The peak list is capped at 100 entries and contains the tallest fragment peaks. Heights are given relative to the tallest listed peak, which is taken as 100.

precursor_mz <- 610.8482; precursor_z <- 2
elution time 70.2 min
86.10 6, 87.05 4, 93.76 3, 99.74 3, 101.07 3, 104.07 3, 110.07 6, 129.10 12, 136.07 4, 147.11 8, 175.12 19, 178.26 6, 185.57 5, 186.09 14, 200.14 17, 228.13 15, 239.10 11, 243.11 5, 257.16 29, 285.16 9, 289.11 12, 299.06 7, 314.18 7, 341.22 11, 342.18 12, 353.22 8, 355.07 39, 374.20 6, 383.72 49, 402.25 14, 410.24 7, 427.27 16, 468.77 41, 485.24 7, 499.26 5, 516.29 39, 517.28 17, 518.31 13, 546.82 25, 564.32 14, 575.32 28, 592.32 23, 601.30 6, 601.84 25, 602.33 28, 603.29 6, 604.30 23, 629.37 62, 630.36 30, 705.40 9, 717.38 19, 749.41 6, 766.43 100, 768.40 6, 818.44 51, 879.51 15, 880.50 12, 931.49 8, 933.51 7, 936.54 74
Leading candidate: AGGVGLHINNIR [99%]
Modified residues: none
Chemical formula: C52H89N19O15
Matched intensity: 66%
Bond coverage: 11 of 11
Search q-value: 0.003
Peptide ends: one end was not made by the enzyme
Peak annotations:
766.43: y6
936.54: y8
629.37: y5
383.72: y6++
468.77: y8++
516.29: y4
257.16: a4
602.33: precursor-NH3++
575.32: y11++
546.82: y10++
601.84: precursor-H2O++
592.32: b7
175.12: y1
200.14: internal IN-CO
228.13: internal IN
879.51: y7
402.25: y3
186.09: b3
518.31: y9++
342.18: b5
705.40: b8
285.16: b4
933.51: b10
314.18: a5
749.41: y6-NH3
86.10: imm. L/I
110.07: imm. H
499.26: y4-NH3
87.05: imm. N
101.07: a2

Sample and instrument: Sample conditions: organism: Saccharomyces cerevisiae. The proteins were cleaved with trypsin. Fragmentation type: HCD.